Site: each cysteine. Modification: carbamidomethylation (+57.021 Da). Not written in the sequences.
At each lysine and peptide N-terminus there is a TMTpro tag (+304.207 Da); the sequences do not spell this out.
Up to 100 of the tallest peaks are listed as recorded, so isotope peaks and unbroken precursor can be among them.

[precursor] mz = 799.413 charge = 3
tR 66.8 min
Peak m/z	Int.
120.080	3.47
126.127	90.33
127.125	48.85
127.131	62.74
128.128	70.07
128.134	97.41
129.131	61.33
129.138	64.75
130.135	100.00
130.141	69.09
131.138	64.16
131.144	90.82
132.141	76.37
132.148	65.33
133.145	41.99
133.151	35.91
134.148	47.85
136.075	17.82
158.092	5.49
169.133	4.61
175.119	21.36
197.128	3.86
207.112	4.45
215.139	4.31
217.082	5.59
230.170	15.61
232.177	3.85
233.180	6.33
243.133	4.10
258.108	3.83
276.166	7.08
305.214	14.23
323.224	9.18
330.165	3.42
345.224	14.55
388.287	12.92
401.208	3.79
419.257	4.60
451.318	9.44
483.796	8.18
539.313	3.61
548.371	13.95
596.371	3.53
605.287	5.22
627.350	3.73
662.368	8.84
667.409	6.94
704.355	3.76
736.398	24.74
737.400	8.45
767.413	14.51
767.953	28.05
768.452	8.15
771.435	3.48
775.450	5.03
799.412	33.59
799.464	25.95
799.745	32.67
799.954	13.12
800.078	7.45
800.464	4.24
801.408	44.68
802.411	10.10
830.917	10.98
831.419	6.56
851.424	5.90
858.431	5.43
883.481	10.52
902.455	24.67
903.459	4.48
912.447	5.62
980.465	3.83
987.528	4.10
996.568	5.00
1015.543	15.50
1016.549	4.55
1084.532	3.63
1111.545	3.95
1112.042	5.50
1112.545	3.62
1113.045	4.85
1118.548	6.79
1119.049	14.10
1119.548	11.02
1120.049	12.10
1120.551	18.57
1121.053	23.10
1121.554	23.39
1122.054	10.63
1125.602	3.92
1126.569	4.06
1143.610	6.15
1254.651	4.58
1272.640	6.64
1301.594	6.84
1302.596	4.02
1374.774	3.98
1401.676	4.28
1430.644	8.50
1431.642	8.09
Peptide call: NKDQ[+0.9840]GTYEDYVEGLR
Confidence: 0.99
Modified residues: deamidation on Q4 | Monoisotopic mass: 2395.2153 Da | Explained intensity: 71% | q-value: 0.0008 | Protein match: Myosin light polypeptide 6 (MYL6, P60660) | Residues: 80-94 | Organism: Homo sapiens | Measured neutral mass: 2395.217 Da | Residues whose order the peaks leave open: K2-D3, G5-T6, V11-E12, G13-L14
Assigned peaks: 126.13 (tag reporter); 127.13 (tag reporter); 127.13 (tag reporter); 128.13 (tag reporter); 128.13 (tag reporter); 129.13 (tag reporter); 129.14 (tag reporter); 130.14 (tag reporter); 130.14 (tag reporter); 131.14 (tag reporter); 131.14 (tag reporter); 132.14 (tag reporter); 132.15 (tag reporter); 133.15 (tag reporter); 133.15 (tag reporter); 134.15 (tag reporter); 136.08 (Y immonium); 158.09 (y1-NH3); 175.12 (y1); 305.21 (whole tag); 345.22 (y3); 419.26 (b1); 483.80 (b3++); 539.31 (b4-H2O++); 627.35 (b6++); 736.40 (y6); 737.40 (y6 iso1); 799.41 (precursor+++); 799.75 (precursor+++ iso1); 800.08 (precursor+++ iso2); 830.92 (b9++); 831.42 (b9++ iso1); 851.42 (y7); 912.45 (b10++); 980.47 (y8); 1301.59 (y11); 1302.60 (y11 iso1); 1430.64 (y12); 1431.64 (y12 iso1)

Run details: This sample is of Homo sapiens origin. Digestion was done with trypsin. Run on Orbitrap Exploris 480, fragmented with HCD.